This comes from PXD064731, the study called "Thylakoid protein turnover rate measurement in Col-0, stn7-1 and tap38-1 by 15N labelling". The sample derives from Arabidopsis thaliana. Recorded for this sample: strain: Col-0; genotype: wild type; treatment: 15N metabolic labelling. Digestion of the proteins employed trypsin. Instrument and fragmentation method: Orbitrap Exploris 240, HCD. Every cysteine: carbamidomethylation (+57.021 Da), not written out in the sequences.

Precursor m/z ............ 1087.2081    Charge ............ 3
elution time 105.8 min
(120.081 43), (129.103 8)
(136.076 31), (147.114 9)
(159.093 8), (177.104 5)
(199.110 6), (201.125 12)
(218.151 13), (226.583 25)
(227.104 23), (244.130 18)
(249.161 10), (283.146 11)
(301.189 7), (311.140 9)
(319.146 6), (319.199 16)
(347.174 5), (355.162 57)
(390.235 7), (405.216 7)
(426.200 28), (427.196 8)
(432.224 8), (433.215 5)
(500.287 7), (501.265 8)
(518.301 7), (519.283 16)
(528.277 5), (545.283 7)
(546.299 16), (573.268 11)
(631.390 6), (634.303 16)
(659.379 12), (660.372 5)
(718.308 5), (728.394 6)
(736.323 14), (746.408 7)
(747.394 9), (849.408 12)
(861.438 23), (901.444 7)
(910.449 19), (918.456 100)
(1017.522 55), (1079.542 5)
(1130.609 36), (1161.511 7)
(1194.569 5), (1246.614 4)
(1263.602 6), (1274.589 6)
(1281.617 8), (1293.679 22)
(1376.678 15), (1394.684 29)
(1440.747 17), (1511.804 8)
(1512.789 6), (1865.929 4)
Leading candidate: GFN[Deamidated]LILSGEFDSLPEQAFYLVGNIDEATAK (70%)
Observed mass: 3258.602 Da
Fragment ions: 918.456 y9, 355.162 int PEQ, 1017.522 y10, 120.081 imm F, 1130.609 y11, 136.076 imm Y, 1394.684 b13, 426.200 int PEQA, 227.104 int PE, 861.438 y8, 1293.679 y12, 244.130 int ATA, 1440.747 y13, 634.303 y6, 319.199 y3, 546.299 b5, 519.283 y5, 1376.678 b13-H2O, 218.151 y2, 201.125 y2-NH3, 659.379 b6, 283.146 int FY-CO, 573.268 int PEQAF, 747.394 y7, 147.114 y1, 311.140 int FY, 501.265 y5-H2O, 129.103 y1-H2O, 1281.617 b12, 746.408 b7, 518.301 a5, 390.235 y4, 405.216 a4, 301.189 y3-H2O, 901.444 y9-NH3, 199.110 int PE-CO, 728.394 b7-H2O, 1263.602 b12-H2O, 1079.542 b10, 528.277 b5-H2O, 433.215 b4, 347.174 int QAF, 1194.569 b11, 177.104 a2, 1865.929 y17